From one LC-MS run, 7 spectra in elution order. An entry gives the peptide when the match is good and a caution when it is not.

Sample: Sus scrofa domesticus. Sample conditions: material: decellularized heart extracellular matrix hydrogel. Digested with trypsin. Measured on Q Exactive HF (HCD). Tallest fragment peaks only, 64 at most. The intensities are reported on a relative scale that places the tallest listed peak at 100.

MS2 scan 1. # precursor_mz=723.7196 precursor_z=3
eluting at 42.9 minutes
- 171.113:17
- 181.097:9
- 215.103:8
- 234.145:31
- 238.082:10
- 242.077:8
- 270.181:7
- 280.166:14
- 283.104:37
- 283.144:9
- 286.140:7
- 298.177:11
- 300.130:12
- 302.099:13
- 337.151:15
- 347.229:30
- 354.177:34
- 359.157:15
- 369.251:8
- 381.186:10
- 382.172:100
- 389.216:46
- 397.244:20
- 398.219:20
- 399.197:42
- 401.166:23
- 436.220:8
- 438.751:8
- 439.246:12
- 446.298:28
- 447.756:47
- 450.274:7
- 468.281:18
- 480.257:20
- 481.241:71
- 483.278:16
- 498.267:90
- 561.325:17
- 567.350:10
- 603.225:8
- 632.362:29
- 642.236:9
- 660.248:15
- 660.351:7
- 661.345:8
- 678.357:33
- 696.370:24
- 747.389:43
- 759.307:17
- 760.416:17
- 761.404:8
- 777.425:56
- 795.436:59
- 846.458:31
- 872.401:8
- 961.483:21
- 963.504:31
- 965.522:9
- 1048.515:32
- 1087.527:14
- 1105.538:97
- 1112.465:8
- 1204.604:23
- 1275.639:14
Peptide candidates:
1) [+57.0215]-QNVVPTVVAVGSDVDADVLSK	70%
Peak labels:
- 171.113:17 [VA internal]
- 181.097:9 [n/a]
- 215.103:8 [DV internal]
- 234.145:31 [y2]
- 238.082:10 [n/a]
- 242.077:8 [n/a]
- 270.181:7 [VVA internal]
- 280.166:14 [VPT-H2O internal]
- 283.104:37 [b2-NH3]
- 283.144:9 [n/a]
- 286.140:7 [VDA internal]
- 298.177:11 [VPT internal]
- 300.130:12 [b2]
- 302.099:13 [DAD internal]
- 337.151:15 [n/a]
- 347.229:30 [y3]
- 354.177:34 [n/a]
- 359.157:15 [VGSD internal]
- 369.251:8 [VVAV internal]
- 381.186:10 [b3-H2O]
- 382.172:100 [b3-NH3]
- 389.216:46 [n/a]
- 397.244:20 [VVPT internal]
- 398.219:20 [n/a]
- 399.197:42 [b3]
- 401.166:23 [DVDA internal]
- 436.220:8 [n/a]
- 438.751:8 [n/a]
- 439.246:12 [n/a]
- 446.298:28 [y4]
- 447.756:47 [n/a]
- 450.274:7 [n/a]
- 468.281:18 [PTVVA internal]
- 480.257:20 [b4-H2O]
- 481.241:71 [y9^2]
- 483.278:16 [n/a]
- 498.267:90 [b4]
- 561.325:17 [y5]
- 567.350:10 [PTVVAV internal]
- 603.225:8 [n/a]
- 632.362:29 [y6]
- 642.236:9 [n/a]
- 660.248:15 [n/a]
- 660.351:7 [n/a]
- 661.345:8 [n/a]
- 678.357:33 [b6-H2O]
- 696.370:24 [b6]
- 747.389:43 [y7]
- 759.307:17 [n/a]
- 760.416:17 [n/a]
- 761.404:8 [n/a]
- 777.425:56 [b7-H2O]
- 795.436:59 [b7]
- 846.458:31 [y8]
- 872.401:8 [n/a]
- 961.483:21 [y9]
- 963.504:31 [n/a]
- 965.522:9 [n/a]
- 1048.515:32 [y10]
- 1087.527:14 [y11-H2O]
- 1105.538:97 [y11]
- 1112.465:8 [n/a]
- 1204.604:23 [y12]
- 1275.639:14 [y13]

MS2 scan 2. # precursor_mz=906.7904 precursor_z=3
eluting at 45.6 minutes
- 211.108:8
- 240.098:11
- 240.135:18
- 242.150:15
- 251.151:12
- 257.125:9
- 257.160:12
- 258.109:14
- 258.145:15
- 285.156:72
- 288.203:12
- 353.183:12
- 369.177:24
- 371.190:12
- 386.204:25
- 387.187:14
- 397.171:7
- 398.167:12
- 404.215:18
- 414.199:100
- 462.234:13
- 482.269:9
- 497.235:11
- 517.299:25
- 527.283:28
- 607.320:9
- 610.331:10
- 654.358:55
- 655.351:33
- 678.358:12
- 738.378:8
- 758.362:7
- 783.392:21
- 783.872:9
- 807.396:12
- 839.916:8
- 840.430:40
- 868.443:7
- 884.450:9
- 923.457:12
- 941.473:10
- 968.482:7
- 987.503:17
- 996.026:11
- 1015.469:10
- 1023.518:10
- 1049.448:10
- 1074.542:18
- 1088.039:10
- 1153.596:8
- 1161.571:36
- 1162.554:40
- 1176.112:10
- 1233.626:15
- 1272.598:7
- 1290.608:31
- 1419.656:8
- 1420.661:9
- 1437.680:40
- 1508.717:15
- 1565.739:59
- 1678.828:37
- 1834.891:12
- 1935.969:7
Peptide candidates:
1) [+57.0215]-VQELQQTGVLGAFESSFWHIQEK	75%
Peak labels:
- 211.108:8 [n/a]
- 240.098:11 [QE-H2O internal]
- 240.135:18 [n/a]
- 242.150:15 [LQ internal]
- 251.151:12 [HI internal]
- 257.125:9 [QQ internal]
- 257.160:12 [a2]
- 258.109:14 [QE internal]
- 258.145:15 [y2-H2O]
- 285.156:72 [b2]
- 288.203:12 [n/a]
- 353.183:12 [QEL-H2O internal]
- 369.177:24 [n/a]
- 371.190:12 [QEL internal]
- 386.204:25 [a3]
- 387.187:14 [y3-NH3]
- 397.171:7 [b3-NH3]
- 398.167:12 [n/a]
- 404.215:18 [y3]
- 414.199:100 [b3]
- 462.234:13 [n/a]
- 482.269:9 [n/a]
- 497.235:11 [n/a]
- 517.299:25 [y4]
- 527.283:28 [b4]
- 607.320:9 [n/a]
- 610.331:10 [n/a]
- 654.358:55 [y5]
- 655.351:33 [n/a]
- 678.358:12 [n/a]
- 738.378:8 [n/a]
- 758.362:7 [n/a]
- 783.392:21 [b6]
- 783.872:9 [n/a]
- 807.396:12 [n/a]
- 839.916:8 [y14^2]
- 840.430:40 [y6]
- 868.443:7 [n/a]
- 884.450:9 [b7]
- 923.457:12 [b8-H2O]
- 941.473:10 [b8]
- 968.482:7 [y17^2]
- 987.503:17 [y7]
- 996.026:11 [n/a]
- 1015.469:10 [n/a]
- 1023.518:10 [b9-NH3]
- 1049.448:10 [n/a]
- 1074.542:18 [y8]
- 1088.039:10 [y19-NH3^2]
- 1153.596:8 [n/a]
- 1161.571:36 [y9]
- 1162.554:40 [n/a]
- 1176.112:10 [n/a]
- 1233.626:15 [n/a]
- 1272.598:7 [y10-H2O]
- 1290.608:31 [y10]
- 1419.656:8 [y11-H2O]
- 1420.661:9 [y11-NH3]
- 1437.680:40 [y11]
- 1508.717:15 [y12]
- 1565.739:59 [y13]
- 1678.828:37 [y14]
- 1834.891:12 [n/a]
- 1935.969:7 [y17]

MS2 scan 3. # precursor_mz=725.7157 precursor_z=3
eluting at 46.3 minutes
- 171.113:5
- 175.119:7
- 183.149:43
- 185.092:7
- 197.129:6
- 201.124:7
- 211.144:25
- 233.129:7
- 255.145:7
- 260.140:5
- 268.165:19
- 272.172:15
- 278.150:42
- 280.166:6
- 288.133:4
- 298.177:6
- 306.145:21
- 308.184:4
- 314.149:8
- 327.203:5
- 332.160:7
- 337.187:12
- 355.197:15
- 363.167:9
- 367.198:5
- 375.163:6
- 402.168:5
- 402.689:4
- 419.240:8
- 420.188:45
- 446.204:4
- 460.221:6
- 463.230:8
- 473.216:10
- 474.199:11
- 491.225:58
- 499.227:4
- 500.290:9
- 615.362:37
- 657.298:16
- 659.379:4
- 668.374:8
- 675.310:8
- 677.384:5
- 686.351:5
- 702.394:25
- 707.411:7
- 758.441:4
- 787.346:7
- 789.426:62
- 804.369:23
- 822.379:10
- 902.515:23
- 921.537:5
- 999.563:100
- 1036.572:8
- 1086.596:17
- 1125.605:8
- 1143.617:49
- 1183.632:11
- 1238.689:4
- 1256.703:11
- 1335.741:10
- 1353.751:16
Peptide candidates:
1) [+57.0215]-TFGGAPSFPLGSPLSSPVFPR	65%
Peak labels:
- 171.113:5 [LG internal]
- 175.119:7 [y1]
- 183.149:43 [PL-CO internal]
- 185.092:7 [PS internal]
- 197.129:6 [PV internal]
- 201.124:7 [LS internal]
- 211.144:25 [PL internal]
- 233.129:7 [n/a]
- 255.145:7 [y2-NH3]
- 260.140:5 [n/a]
- 268.165:19 [PLG internal]
- 272.172:15 [y2]
- 278.150:42 [a2]
- 280.166:6 [SPL-H2O internal]
- 288.133:4 [b2-H2O]
- 298.177:6 [SPL internal]
- 306.145:21 [b2]
- 308.184:4 [y5^2]
- 314.149:8 [PSF-H2O internal]
- 327.203:5 [n/a]
- 332.160:7 [PSF internal]
- 337.187:12 [n/a]
- 355.197:15 [PLGS internal]
- 363.167:9 [b3]
- 367.198:5 [n/a]
- 375.163:6 [n/a]
- 402.168:5 [n/a]
- 402.689:4 [n/a]
- 419.240:8 [y3]
- 420.188:45 [b4]
- 446.204:4 [n/a]
- 460.221:6 [n/a]
- 463.230:8 [a5]
- 473.216:10 [b5-H2O]
- 474.199:11 [n/a]
- 491.225:58 [b5]
- 499.227:4 [n/a]
- 500.290:9 [y9^2]
- 615.362:37 [y5]
- 657.298:16 [b7-H2O]
- 659.379:4 [n/a]
- 668.374:8 [y13-H2O^2]
- 675.310:8 [b7]
- 677.384:5 [y13^2]
- 686.351:5 [n/a]
- 702.394:25 [y6]
- 707.411:7 [n/a]
- 758.441:4 [n/a]
- 787.346:7 [n/a]
- 789.426:62 [y7]
- 804.369:23 [b8-H2O]
- 822.379:10 [b8]
- 902.515:23 [y8]
- 921.537:5 [n/a]
- 999.563:100 [y9]
- 1036.572:8 [n/a]
- 1086.596:17 [y10]
- 1125.605:8 [y11-H2O]
- 1143.617:49 [y11]
- 1183.632:11 [n/a]
- 1238.689:4 [y12-H2O]
- 1256.703:11 [y12]
- 1335.741:10 [y13-H2O]
- 1353.751:16 [y13]

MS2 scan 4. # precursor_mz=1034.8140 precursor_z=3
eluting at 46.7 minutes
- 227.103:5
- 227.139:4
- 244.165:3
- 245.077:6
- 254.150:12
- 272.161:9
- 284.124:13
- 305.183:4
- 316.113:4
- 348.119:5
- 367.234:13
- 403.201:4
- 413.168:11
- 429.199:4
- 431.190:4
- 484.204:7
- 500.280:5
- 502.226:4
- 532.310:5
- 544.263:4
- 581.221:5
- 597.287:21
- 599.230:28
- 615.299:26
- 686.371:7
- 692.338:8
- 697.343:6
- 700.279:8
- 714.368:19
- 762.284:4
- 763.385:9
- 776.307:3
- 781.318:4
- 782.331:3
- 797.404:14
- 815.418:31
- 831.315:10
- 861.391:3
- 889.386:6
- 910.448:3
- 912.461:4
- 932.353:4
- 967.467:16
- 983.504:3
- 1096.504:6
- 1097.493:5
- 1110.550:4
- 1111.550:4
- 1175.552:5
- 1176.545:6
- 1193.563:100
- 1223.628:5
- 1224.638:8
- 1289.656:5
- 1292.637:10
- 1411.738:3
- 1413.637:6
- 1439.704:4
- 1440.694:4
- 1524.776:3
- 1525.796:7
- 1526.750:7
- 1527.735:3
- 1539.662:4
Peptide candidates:
1) [+57.0215]-LTIDDVTPADEADYSFVPEGFAC[+57.0215]NLSAK	75%
Peak labels:
- 227.103:5 [PE internal]
- 227.139:4 [n/a]
- 244.165:3 [a2]
- 245.077:6 [DE internal]
- 254.150:12 [b2-H2O]
- 272.161:9 [b2]
- 284.124:13 [PAD internal]
- 305.183:4 [y3]
- 316.113:4 [ADE internal]
- 348.119:5 [n/a]
- 367.234:13 [b3-H2O]
- 403.201:4 [n/a]
- 413.168:11 [PADE internal]
- 429.199:4 [n/a]
- 431.190:4 [PEGF internal]
- 484.204:7 [PADEA internal]
- 500.280:5 [b4]
- 502.226:4 [n/a]
- 532.310:5 [y5]
- 544.263:4 [n/a]
- 581.221:5 [n/a]
- 597.287:21 [y11^2]
- 599.230:28 [PADEAD internal]
- 615.299:26 [b5]
- 686.371:7 [a6]
- 692.338:8 [y6]
- 697.343:6 [n/a]
- 700.279:8 [n/a]
- 714.368:19 [b6]
- 762.284:4 [n/a]
- 763.385:9 [y7]
- 776.307:3 [n/a]
- 781.318:4 [n/a]
- 782.331:3 [n/a]
- 797.404:14 [b7-H2O]
- 815.418:31 [b7]
- 831.315:10 [n/a]
- 861.391:3 [n/a]
- 889.386:6 [n/a]
- 910.448:3 [y8]
- 912.461:4 [b8]
- 932.353:4 [n/a]
- 967.467:16 [y9]
- 983.504:3 [b9]
- 1096.504:6 [y10]
- 1097.493:5 [n/a]
- 1110.550:4 [n/a]
- 1111.550:4 [n/a]
- 1175.552:5 [y11-H2O]
- 1176.545:6 [y11-NH3]
- 1193.563:100 [y11]
- 1223.628:5 [n/a]
- 1224.638:8 [n/a]
- 1289.656:5 [n/a]
- 1292.637:10 [y12]
- 1411.738:3 [n/a]
- 1413.637:6 [b13]
- 1439.704:4 [y13]
- 1440.694:4 [n/a]
- 1524.776:3 [n/a]
- 1525.796:7 [n/a]
- 1526.750:7 [y14]
- 1527.735:3 [n/a]
- 1539.662:4 [n/a]

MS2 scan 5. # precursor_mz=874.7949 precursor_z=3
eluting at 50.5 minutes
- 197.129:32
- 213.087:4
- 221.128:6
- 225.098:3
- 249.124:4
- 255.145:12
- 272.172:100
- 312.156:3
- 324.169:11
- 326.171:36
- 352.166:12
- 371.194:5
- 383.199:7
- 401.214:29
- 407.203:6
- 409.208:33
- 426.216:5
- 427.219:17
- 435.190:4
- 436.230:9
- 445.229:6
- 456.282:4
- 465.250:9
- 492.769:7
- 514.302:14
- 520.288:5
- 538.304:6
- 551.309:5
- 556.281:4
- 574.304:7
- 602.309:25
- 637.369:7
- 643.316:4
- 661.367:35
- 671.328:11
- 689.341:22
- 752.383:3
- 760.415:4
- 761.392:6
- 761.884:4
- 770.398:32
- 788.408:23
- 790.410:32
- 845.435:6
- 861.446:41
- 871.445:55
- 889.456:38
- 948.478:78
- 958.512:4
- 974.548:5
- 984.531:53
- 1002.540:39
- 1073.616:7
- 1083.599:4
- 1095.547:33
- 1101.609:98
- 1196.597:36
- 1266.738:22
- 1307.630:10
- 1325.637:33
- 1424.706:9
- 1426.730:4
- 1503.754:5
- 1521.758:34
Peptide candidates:
1) [+57.0215]-FFLHSVTLVPVETFSAEFLEPR	75%
Peak labels:
- 197.129:32 [VP internal]
- 213.087:4 [n/a]
- 221.128:6 [TF-CO internal]
- 225.098:3 [HS internal]
- 249.124:4 [TF internal]
- 255.145:12 [y2-NH3]
- 272.172:100 [y2]
- 312.156:3 [n/a]
- 324.169:11 [a2]
- 326.171:36 [PVE internal]
- 352.166:12 [b2]
- 371.194:5 [n/a]
- 383.199:7 [y3-H2O]
- 401.214:29 [y3]
- 407.203:6 [n/a]
- 409.208:33 [n/a]
- 426.216:5 [n/a]
- 427.219:17 [PVET internal]
- 435.190:4 [FSAE internal]
- 436.230:9 [b7-H2O^2]
- 445.229:6 [b7^2]
- 456.282:4 [n/a]
- 465.250:9 [b3]
- 492.769:7 [b8-H2O^2]
- 514.302:14 [y4]
- 520.288:5 [n/a]
- 538.304:6 [n/a]
- 551.309:5 [b9^2]
- 556.281:4 [n/a]
- 574.304:7 [n/a]
- 602.309:25 [b4]
- 637.369:7 [n/a]
- 643.316:4 [n/a]
- 661.367:35 [y5]
- 671.328:11 [b5-H2O]
- 689.341:22 [b5]
- 752.383:3 [y13-H2O^2]
- 760.415:4 [a6]
- 761.392:6 [n/a]
- 761.884:4 [n/a]
- 770.398:32 [b6-H2O]
- 788.408:23 [b6]
- 790.410:32 [y6]
- 845.435:6 [n/a]
- 861.446:41 [y7]
- 871.445:55 [b7-H2O]
- 889.456:38 [b7]
- 948.478:78 [y8]
- 958.512:4 [y17-H2O^2]
- 974.548:5 [a8]
- 984.531:53 [b8-H2O]
- 1002.540:39 [b8]
- 1073.616:7 [a9]
- 1083.599:4 [b9-H2O]
- 1095.547:33 [y9]
- 1101.609:98 [b9]
- 1196.597:36 [y10]
- 1266.738:22 [n/a]
- 1307.630:10 [y11-H2O]
- 1325.637:33 [y11]
- 1424.706:9 [y12]
- 1426.730:4 [n/a]
- 1503.754:5 [y13-H2O]
- 1521.758:34 [y13]

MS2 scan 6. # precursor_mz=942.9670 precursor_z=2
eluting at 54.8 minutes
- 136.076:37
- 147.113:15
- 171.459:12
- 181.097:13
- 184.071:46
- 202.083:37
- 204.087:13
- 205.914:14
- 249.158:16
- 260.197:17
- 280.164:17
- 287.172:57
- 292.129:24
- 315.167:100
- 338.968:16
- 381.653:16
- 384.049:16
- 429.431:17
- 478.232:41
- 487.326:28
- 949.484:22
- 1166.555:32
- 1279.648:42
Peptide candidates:
1) [+43.0058]-SAIYQLEEEYENLLK	90%
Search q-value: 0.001
Peak labels:
- 136.076:37 [immonium Y]
- 147.113:15 [y1]
- 171.459:12 [n/a]
- 181.097:13 [n/a]
- 184.071:46 [b2-H2O]
- 202.083:37 [b2]
- 204.087:13 [n/a]
- 205.914:14 [n/a]
- 249.158:16 [n/a]
- 260.197:17 [y2]
- 280.164:17 [n/a]
- 287.172:57 [a3]
- 292.129:24 [YQ internal]
- 315.167:100 [b3]
- 338.968:16 [n/a]
- 381.653:16 [n/a]
- 384.049:16 [n/a]
- 429.431:17 [n/a]
- 478.232:41 [b4]
- 487.326:28 [y4]
- 949.484:22 [n/a]
- 1166.555:32 [y9]
- 1279.648:42 [y10]

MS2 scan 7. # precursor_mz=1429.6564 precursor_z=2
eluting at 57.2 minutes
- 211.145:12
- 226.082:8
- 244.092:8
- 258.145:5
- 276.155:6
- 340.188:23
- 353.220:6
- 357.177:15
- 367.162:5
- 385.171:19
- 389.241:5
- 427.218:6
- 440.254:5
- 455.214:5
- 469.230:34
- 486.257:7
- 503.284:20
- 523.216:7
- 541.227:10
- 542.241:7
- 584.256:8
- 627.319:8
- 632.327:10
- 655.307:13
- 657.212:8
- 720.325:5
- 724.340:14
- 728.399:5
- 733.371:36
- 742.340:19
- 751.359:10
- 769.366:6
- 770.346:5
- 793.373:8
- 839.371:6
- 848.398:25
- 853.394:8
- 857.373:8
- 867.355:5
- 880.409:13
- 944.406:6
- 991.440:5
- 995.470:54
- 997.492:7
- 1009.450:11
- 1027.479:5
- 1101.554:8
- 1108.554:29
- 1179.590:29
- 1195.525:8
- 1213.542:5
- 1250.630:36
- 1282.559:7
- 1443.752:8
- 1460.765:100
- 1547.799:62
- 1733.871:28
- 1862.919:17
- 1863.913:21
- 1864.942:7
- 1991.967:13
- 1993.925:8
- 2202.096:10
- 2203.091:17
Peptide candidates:
1) SSSLS[+79.9663]DPLEEWSPIAAIFDTENLEK	35%
2) SSS[+79.9663]LSDPLEEWSPIAAIFDTENLEK	30%
3) SS[+79.9663]SLSDPLEEWSPIAAIFDTENLEK	20%
4) S[+79.9663]SSLSDPLEEWSPIAAIFDTENLEK	10%
Positional isomers that this scan does not fully resolve.
Peak labels, assuming the first:
- 211.145:12 [PL internal]
- 226.082:8 [n/a]
- 244.092:8 [b3-H2O]
- 258.145:5 [y2-H2O]
- 276.155:6 [y2]
- 340.188:23 [PLE internal]
- 353.220:6 [PIAA internal]
- 357.177:15 [b4-H2O]
- 367.162:5 [n/a]
- 385.171:19 [n/a]
- 389.241:5 [y3]
- 427.218:6 [n/a]
- 440.254:5 [n/a]
- 455.214:5 [DPLE internal]
- 469.230:34 [PLEE internal]
- 486.257:7 [y4-NH3]
- 503.284:20 [y4]
- 523.216:7 [n/a]
- 541.227:10 [n/a]
- 542.241:7 [n/a]
- 584.256:8 [n/a]
- 627.319:8 [n/a]
- 632.327:10 [y5]
- 655.307:13 [PLEEW internal]
- 657.212:8 [b6]
- 720.325:5 [n/a]
- 724.340:14 [n/a]
- 728.399:5 [n/a]
- 733.371:36 [y6]
- 742.340:19 [PLEEWS internal]
- 751.359:10 [n/a]
- 769.366:6 [b8-H3PO4]
- 770.346:5 [n/a]
- 793.373:8 [n/a]
- 839.371:6 [n/a]
- 848.398:25 [y7]
- 853.394:8 [n/a]
- 857.373:8 [n/a]
- 867.355:5 [b8]
- 880.409:13 [n/a]
- 944.406:6 [n/a]
- 991.440:5 [n/a]
- 995.470:54 [y8]
- 997.492:7 [n/a]
- 1009.450:11 [n/a]
- 1027.479:5 [n/a]
- 1101.554:8 [y19^2]
- 1108.554:29 [y9]
- 1179.590:29 [y10]
- 1195.525:8 [n/a]
- 1213.542:5 [b11-H3PO4]
- 1250.630:36 [y11]
- 1282.559:7 [n/a]
- 1443.752:8 [y13-NH3]
- 1460.765:100 [y13]
- 1547.799:62 [y14]
- 1733.871:28 [y15]
- 1862.919:17 [y16]
- 1863.913:21 [y16 iso1]
- 1864.942:7 [n/a]
- 1991.967:13 [y17]
- 1993.925:8 [n/a]
- 2202.096:10 [y19]
- 2203.091:17 [y19 iso1]